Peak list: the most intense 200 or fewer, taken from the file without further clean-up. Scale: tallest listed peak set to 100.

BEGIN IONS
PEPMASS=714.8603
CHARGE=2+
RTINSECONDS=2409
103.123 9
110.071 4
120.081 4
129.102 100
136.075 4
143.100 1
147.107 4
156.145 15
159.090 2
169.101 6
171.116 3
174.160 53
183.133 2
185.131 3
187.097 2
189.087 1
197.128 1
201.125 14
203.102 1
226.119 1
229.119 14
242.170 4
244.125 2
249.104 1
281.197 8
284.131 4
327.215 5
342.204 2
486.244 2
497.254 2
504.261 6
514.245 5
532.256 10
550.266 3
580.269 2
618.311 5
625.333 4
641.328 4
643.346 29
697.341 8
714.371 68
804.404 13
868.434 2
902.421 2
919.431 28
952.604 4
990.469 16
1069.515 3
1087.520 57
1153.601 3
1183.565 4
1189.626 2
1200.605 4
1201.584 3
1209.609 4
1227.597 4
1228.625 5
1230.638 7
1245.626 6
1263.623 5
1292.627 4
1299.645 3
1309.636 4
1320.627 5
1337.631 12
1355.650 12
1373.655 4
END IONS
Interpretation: DLLPAN(+0.98)SVNPMTR (prob. 99%)
Modifications: deamidation on N6; Bond coverage: 6 of 12; Precursor neutral mass: 1427.706 Da; Residues the ladder does not order: D1-L2, S7-N9, P10-R13
Peaks accounted for: y(4) (504.261); y(7) +SVN (804.404); y(8) +N(+0.98) (919.431); y(9) +A (990.469); y(10) +P (1087.520); y(11) +L (1200.605); b(2) +DL (229.119); b(3) +L (342.204); y(10)-18 (1069.515); a(2) (201.125)

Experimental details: The peptides come from proteins digested with trypsin.